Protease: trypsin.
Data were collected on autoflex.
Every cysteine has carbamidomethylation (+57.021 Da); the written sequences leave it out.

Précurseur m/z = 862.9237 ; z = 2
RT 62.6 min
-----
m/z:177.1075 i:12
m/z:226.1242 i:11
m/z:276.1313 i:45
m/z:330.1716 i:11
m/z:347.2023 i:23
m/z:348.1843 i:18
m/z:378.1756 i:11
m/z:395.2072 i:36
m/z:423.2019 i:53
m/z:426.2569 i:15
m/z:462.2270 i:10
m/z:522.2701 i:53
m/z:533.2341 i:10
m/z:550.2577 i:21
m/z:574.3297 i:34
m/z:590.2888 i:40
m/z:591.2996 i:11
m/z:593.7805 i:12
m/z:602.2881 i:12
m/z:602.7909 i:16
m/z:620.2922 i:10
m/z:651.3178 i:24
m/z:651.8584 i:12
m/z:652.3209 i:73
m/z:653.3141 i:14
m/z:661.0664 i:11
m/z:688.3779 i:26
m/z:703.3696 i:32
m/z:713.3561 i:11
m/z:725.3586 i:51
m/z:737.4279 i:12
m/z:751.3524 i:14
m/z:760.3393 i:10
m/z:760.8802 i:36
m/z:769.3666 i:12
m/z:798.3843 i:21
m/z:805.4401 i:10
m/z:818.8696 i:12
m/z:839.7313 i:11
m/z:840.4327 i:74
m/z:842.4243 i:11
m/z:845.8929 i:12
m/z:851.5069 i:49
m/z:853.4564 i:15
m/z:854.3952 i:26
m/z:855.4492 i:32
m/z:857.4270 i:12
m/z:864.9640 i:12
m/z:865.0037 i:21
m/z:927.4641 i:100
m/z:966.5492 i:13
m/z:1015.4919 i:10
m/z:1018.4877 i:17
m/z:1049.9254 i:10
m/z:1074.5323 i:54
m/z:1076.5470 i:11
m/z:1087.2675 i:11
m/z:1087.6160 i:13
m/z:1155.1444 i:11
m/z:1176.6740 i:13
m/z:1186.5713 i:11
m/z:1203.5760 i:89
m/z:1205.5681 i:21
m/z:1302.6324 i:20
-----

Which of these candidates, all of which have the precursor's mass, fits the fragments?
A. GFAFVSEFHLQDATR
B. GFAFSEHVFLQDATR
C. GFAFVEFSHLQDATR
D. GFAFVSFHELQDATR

The answer is C, GFAFVEFSHLQDATR.

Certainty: near certain
Assigned peaks: 276.1313 (b3); 330.1716 (y3-NH3); 347.2023 (y3); 395.2072 (a4); 423.2019 (b4); 462.2270 (y4); 522.2701 (b5); 590.2888 (y5); 593.7805 (y10-NH3++); 602.2881 (y10++); 602.7909 (y10++ iso1); 651.3178 (b6); 703.3696 (y6); 725.3586 (y12++); 760.8802 (y13++); 798.3843 (b7); 840.4327 (y7); 854.3952 (prec-NH3++); 927.4641 (y8); 1074.5323 (y9); 1203.5760 (y10); 1302.6324 (y11)